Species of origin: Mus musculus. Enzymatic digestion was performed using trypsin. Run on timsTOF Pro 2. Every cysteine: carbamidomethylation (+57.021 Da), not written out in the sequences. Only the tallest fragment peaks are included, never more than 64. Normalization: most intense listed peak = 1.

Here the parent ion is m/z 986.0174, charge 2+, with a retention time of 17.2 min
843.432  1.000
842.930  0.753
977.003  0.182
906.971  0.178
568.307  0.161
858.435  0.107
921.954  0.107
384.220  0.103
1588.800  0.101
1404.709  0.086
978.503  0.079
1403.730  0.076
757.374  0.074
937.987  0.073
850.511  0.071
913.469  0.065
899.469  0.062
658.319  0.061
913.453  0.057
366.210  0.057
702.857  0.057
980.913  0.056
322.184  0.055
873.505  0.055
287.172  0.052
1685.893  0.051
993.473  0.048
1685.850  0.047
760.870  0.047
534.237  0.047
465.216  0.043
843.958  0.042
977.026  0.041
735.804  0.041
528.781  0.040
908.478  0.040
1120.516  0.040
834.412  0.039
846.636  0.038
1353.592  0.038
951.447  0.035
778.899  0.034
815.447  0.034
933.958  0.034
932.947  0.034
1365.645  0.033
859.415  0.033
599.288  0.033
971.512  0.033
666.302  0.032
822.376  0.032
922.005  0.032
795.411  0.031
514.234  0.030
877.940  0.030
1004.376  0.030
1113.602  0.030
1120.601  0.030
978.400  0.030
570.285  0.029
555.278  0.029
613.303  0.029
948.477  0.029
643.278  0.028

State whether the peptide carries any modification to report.
No modifications to list.

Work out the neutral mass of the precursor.
It is 1970.020 Da, since (m/z − 1.00728) × 2 gives that value.

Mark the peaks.
287.172: b(3), 366.210: b(4)-H2O, 384.220: b(4), 568.307: b(6), 613.303: int(PPSPYA), 658.319: y(6), 757.374: y(7), 834.412: y(16)-NH3++, 842.930: y(16)++, 843.432: y(16)++ isotope, 858.435: y(8), 899.469: b(9), 906.971: y(17)++, 971.512: y(9), 977.003: parent-H2O++, 1113.602: b(11), 1403.730: y(13)

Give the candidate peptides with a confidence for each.
GTKPPSPYATITVGETSHK
Probability correct: 99%

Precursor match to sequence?
By calculation the m/z is 986.0127, which means an error of +4.7 ppm.

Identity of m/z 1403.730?
Peak at m/z 1403.730, assigned y(13): the last 13 residues (PYATITVGETSHK), charge 1+.

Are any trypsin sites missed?
None.

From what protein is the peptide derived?
Extended synaptotagmin-1 (Esyt1, Q3U7R1), residues 802 to 820.